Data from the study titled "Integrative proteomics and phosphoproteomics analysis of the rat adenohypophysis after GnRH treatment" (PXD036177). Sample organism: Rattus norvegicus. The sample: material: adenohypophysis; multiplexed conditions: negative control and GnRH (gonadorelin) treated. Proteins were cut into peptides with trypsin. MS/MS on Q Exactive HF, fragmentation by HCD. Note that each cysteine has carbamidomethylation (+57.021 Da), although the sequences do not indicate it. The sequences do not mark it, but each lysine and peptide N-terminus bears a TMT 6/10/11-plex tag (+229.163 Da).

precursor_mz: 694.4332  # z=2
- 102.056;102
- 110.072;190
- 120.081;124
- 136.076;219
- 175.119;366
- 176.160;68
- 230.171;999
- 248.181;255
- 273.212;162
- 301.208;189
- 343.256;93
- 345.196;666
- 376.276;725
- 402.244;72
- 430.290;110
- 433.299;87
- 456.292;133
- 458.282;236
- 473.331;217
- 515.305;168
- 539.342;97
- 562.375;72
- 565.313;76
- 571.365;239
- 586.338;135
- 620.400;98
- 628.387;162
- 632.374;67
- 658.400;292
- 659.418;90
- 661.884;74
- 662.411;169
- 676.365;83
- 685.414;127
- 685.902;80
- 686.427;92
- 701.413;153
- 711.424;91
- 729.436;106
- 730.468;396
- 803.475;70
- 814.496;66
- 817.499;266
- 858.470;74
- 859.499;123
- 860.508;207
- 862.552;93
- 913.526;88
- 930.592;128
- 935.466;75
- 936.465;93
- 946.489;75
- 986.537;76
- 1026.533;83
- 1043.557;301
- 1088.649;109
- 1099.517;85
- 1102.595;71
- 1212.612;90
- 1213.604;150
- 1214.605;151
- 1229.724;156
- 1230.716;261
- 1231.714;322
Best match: DILSPASVK
Certainty: confident, 98%
Modified residues: only the fixed ones
Calculated mass: 1386.8488 Da
Precursor mass error: +2.2 ppm
Share of listed intensity explained: 38%
Cleavages seen: 7 of 8
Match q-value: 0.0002
Precursor neutral mass: 1386.852 Da
Stretches of unproven order: P5-A6
Fragment assignments:
m/z 230.171: tag ion
m/z 376.276: y1
m/z 345.196: b1
m/z 730.468: y5
m/z 658.400: b4
m/z 817.499: y6
m/z 571.365: b3
m/z 458.282: b2
m/z 930.592: y7
m/z 430.290: a2
m/z 913.526: b7
m/z 562.375: y3